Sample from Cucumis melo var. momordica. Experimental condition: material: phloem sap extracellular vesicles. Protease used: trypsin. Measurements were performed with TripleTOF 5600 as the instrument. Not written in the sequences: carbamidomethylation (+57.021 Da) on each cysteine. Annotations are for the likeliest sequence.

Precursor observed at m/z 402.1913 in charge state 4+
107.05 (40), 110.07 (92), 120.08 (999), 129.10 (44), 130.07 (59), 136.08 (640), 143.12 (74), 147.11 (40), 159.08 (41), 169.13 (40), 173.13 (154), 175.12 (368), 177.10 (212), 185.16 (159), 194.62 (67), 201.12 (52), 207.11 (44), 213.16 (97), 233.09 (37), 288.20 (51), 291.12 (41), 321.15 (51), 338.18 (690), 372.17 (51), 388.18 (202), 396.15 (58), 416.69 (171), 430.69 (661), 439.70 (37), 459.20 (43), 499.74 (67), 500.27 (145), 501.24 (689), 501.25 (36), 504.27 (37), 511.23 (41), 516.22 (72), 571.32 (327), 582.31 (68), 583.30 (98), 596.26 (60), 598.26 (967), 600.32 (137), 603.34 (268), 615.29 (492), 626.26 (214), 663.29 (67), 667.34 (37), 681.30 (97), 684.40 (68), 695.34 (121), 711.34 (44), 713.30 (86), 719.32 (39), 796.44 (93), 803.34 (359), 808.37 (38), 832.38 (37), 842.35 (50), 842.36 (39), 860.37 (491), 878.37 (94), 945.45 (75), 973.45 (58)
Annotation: {"110.07": "imm(H)", "120.08": "imm(F)", "136.08": "imm(Y)", "175.12": "y1", "207.11": "a2", "321.15": "y2-NH3", "338.18": "y2", "372.17": "b3", "430.69": "b9-H2O²⁺", "459.20": "b4", "501.24": "y3", "516.22": "b5", "598.26": "y4-NH3", "615.29": "y4", "663.29": "b6", "711.34": "y5-NH3", "803.34": "b8-H2O", "860.37": "b9-H2O", "878.37": "b9", "973.45": "b10-H2O"}
Proposed sequence: FSHSGFTGGLNYYR
Conf.: 99%
Chemical formula: C74H100N20O21 | Monoisotopic mass: 1604.7372 Da | Error: -0.7 ppm | Share of listed intensity explained: 64% | Cleavages seen: 9 of 13 | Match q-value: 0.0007 | Order taken from the database: F1-H3, T7-G9